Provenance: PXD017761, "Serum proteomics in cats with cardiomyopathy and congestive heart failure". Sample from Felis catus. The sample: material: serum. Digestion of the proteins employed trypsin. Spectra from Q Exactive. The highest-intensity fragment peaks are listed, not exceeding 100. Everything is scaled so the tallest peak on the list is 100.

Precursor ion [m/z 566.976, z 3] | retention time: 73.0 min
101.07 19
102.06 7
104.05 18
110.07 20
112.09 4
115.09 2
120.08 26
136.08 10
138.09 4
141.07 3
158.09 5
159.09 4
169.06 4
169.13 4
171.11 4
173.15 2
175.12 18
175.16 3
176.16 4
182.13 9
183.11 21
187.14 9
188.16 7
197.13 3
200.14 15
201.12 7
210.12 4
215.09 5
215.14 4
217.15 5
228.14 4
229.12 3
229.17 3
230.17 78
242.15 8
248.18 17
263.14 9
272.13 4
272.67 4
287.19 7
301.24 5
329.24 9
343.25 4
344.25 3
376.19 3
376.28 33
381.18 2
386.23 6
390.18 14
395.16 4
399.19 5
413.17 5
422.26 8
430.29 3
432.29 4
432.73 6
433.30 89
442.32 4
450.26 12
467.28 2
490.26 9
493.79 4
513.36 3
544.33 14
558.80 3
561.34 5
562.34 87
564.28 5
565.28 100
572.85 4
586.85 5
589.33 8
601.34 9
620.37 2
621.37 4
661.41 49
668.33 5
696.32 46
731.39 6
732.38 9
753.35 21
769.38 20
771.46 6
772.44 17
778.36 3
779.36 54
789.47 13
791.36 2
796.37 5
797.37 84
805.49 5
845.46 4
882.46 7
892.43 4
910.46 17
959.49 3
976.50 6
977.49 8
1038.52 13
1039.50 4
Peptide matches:
#1 [TMT6plex]-GYDMTIQVEGK[TMT6plex] (very strong, 99%)
Molecular formula: C69[13C]8H125N15[15N]2O23S
Intensity explained: 69%
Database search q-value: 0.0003
From protein: Pregnancy zone protein-like (PZP, A0ABI7YCX2)
Organism: Felis catus
Order not fixed by the main ion series: none
Identified fragments:
| m/z | ion |
|---|---|
| 101.07 | Imm-Q |
| 102.06 | Imm-E |
| 104.05 | Imm-M |
| 136.08 | Imm-Y |
| 187.14 | int. TI-CO |
| 197.13 | int. TI-H2O |
| 200.14 | int. QV-CO |
| 201.12 | int. VE-CO |
| 215.14 | int. TI |
| 217.15 | y2²⁺ |
| 228.14 | int. QV |
| 229.12 | int. VE |
| 230.17 | cleaved tag |
| 242.15 | int. IQ |
| 272.67 | y3-H2O²⁺ |
| 287.19 | b1 |
| 376.28 | y1 |
| 422.26 | a2 |
| 433.30 | y2 |
| 450.26 | b2 |
| 493.79 | y7-NH3²⁺ |
| 544.33 | y3-H2O |
| 562.34 | y3 |
| 565.28 | b3 |
| 661.41 | y4 |
| 668.33 | a4 |
| 696.32 | b4 |
| 769.38 | a5 |
| 771.46 | y5-H2O |
| 772.44 | y5-NH3 |
| 779.36 | b5-H2O |
| 789.47 | y5 |
| 797.37 | b5 |
| 882.46 | a6 |
| 910.46 | b6 |
| 1038.52 | b7 |